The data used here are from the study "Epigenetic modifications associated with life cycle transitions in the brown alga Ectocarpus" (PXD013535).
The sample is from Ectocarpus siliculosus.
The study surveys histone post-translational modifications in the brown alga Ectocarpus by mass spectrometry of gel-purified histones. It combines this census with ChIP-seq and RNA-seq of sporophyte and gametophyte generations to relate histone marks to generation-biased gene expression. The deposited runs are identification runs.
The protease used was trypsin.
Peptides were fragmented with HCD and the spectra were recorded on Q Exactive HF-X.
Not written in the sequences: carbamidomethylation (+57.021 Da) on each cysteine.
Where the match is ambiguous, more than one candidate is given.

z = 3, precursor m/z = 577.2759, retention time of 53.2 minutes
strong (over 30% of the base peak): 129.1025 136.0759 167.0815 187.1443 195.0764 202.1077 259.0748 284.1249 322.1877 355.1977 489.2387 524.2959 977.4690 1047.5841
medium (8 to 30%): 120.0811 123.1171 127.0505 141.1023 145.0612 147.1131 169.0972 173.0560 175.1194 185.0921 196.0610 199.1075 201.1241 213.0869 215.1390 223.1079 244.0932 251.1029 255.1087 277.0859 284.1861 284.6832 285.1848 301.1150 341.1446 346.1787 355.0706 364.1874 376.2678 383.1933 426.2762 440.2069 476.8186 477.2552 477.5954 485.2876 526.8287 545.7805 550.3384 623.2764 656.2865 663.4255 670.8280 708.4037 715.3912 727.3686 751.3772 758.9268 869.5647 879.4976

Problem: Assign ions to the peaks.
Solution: 120.0811 [imm F] | 136.0759 [imm Y] | 175.1194 [y1+] | 213.0869 [b2-CH4SO+] | 259.0748 [b2-H2O+] | 277.0859 [b2+] | 322.1877 [y2+] | 346.1787 [int(LSY-H2O)] | 355.1977 [int(PEK)] | 364.1874 [int(LSY)] | 489.2387 [y8++] | 545.7805 [y9++] | 623.2764 [y5+] | 656.2865 [int(PEKDAD)] | 670.8280 [y11++] | 727.3686 [y12++] | 751.3772 [y6+] | 977.4690 [y8+]

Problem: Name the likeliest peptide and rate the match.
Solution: EM(ox)LSYLPEKDADFR
ID confidence: 0.99
Other contenders: n/a
Another precursor seems to contribute: GDAGPADVPASEIFAGKK [z=3] - 147.1131 [y1+] | 173.0560 [b2+] | 244.0932 [b3+] | 301.1150 [b4+] | 550.3384 [y5+] | 879.4976 [y8+] | 1047.5841 [y10+]